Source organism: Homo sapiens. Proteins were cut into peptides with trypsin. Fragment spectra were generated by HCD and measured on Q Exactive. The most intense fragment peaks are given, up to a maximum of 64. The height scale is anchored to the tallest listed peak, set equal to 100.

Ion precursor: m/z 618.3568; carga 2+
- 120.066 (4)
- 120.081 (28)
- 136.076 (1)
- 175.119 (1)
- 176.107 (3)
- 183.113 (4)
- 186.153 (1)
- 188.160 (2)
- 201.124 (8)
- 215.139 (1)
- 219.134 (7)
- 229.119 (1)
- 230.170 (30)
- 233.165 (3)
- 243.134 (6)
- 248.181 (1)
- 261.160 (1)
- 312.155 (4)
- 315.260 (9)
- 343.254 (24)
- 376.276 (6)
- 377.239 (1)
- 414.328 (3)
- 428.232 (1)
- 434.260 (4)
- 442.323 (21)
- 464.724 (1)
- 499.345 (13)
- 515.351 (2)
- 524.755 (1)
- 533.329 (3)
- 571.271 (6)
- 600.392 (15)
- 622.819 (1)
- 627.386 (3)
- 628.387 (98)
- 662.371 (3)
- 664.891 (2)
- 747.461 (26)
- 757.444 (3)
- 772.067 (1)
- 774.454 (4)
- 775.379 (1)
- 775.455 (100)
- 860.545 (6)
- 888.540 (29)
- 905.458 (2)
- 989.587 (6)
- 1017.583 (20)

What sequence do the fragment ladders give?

Precursor record: m/z 618.3568 | charge 2+ | neutral mass 1234.699 Da.

b ions read from the N-terminal end; the starting point is a proton (1.007):
b1 343.254: +342.247 = L/I with the terminal +229.16
b2 442.323: +99.069 = V
b3 499.345: +57.022 = G
b4 628.387: +129.042 = E
b5 775.455: +147.068 = F
b6 888.540: +113.085 = L/I
b7 1017.583: +129.043 = E
Last b -> MH+ - H2O (whole peptide): 200.11 = a mass that would fit L/I + S, or T + V

That gives (+229.16)-LVGEFLE{200.11}; these steps do not settle the rest. L = Leu or Ile.

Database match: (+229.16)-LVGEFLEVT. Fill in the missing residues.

The gap of 200.11 is VT, calculated 200.116.
The whole peptide comes to 1234.701 Da, against 1234.699 measured.

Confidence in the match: 99%
Assignments: {"120.066": "y1+", "219.134": "y2+", "343.254": "b1+", "442.323": "b2+", "499.345": "b3+", "628.387": "b4+", "775.455": "b5+", "888.540": "b6+", "1017.583": "b7+", "201.124": "y2-H2O+", "757.444": "b5-H2O+", "315.260": "a1+", "414.328": "a2+", "600.392": "a4+", "747.461": "a5+", "860.545": "a6+", "989.587": "a7+", "215.139": "internal LE-CO", "229.119": "internal EV", "233.165": "internal FL-CO", "243.134": "internal LE", "261.160": "internal FL", "120.081": "imm F", "230.170": "cleaved tag"}